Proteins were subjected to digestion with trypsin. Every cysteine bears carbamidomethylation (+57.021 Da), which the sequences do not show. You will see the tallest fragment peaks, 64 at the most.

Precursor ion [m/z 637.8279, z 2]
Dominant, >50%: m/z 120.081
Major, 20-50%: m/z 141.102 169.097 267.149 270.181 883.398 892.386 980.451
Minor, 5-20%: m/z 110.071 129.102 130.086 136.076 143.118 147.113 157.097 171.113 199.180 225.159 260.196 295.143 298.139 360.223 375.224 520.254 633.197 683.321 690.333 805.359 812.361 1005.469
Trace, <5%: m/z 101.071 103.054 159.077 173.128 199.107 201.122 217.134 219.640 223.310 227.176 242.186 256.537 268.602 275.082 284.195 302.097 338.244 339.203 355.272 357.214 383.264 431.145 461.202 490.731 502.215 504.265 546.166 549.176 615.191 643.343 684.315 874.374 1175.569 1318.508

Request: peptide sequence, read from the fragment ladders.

The uncharged mass of the precursor at m/z 637.8279 (2+) is 1273.641 Da.

The y series is read from the C-terminus and starts from water plus a proton (19.018):
y1 147.113: +128.095 = K
y2 260.196: +113.083 = L/I
y3 375.224: +115.028 = D
y4 504.265: +129.041 = E
y(n) 690.333: +186.068 = possibly W, or A + D, or E + G
y(n) 805.359: +115.026 = tentatively D
y(n) 892.386: +87.027 = S
y(n) 1005.469: +113.083 = L/I
y(n) 1175.569: +170.100 = possibly A + V, or G + L/I
Spacing between the final y ion and MH+: 99.08 = V

The b series goes from the N-terminus, and its starting value is a proton (1.007):
b(n) 157.097: +156.090 = possibly R, or G + V
b(n) 270.181: +113.084 = L/I
b(n) 383.264: +113.083 = L/I

Across the two ladders, b 157.097 to the complement of y 1175.569: 57.01 = G

Putting the steps together: VGLLS[gap 115.026][gap 186.068]EDLK. This is not a full sequence. L is written for L/I.

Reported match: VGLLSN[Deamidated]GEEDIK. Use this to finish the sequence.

115.026 Da is N[Deamidated], whose residues add up to 115.027.
186.068 Da is GE, whose residues add up to 186.064.
Peptide mass: 1273.640 Da (calculated).

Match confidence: 0.99
Identified fragments:
a2 129.102
y1-NH3 130.086
y1 147.113
b2 157.097
a3 242.186
y2 260.196
b3 270.181
GLL internal 284.195
N[Deamidated]GE internal 302.097
a4 355.272
y3-H2O 357.214
y3 375.224
b4 383.264
y4 504.265
y6 690.333
y7 805.359
y8-H2O 874.374
b9-NH3 883.398
y8 892.386
y9 1005.469
y11 1175.569